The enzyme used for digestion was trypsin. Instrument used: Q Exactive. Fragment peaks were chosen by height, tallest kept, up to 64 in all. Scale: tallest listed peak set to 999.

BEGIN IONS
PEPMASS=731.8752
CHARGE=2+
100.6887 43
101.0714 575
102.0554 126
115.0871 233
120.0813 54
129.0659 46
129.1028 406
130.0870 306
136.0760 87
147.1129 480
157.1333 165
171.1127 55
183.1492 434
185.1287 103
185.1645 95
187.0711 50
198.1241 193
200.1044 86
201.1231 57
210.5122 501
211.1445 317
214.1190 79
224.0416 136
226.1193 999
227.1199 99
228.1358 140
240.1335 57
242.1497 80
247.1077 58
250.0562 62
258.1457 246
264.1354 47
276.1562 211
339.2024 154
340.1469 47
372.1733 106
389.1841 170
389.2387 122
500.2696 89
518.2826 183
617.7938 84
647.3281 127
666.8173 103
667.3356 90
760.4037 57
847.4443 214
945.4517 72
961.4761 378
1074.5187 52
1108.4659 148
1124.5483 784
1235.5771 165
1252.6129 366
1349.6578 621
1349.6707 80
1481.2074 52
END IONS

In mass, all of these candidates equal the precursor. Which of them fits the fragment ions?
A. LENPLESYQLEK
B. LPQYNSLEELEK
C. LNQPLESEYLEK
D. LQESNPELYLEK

Choose B, LPQYNSLEELEK. b and y ions matched: 5 for A, 15 for B, 6 for C and 6 for D.

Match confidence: firm
Matched peaks: 101.07 is immonium Q, 102.06 is immonium E, 129.10 is y1-H2O, 130.09 is y1-NH3, 136.08 is immonium Y, 147.11 is y1, 183.15 is a2, 198.12 is internal PQ-CO, 201.12 is internal SL, 211.14 is b2, 226.12 is internal PQ, 227.12 is internal PQ iso1, 258.15 is y2-H2O, 276.16 is y2, 339.20 is b3, 389.18 is internal PQY, 389.24 is y3, 500.27 is y4-H2O, 518.28 is y4, 617.79 is y10-H2O^2, 647.33 is y5, 666.82 is y11-NH3^2, 760.40 is y6, 847.44 is y7, 945.45 is b8, 961.48 is y8, 1074.52 is b9, 1124.55 is y9, 1235.58 is y10-NH3, 1252.61 is y10, 1349.66 is y11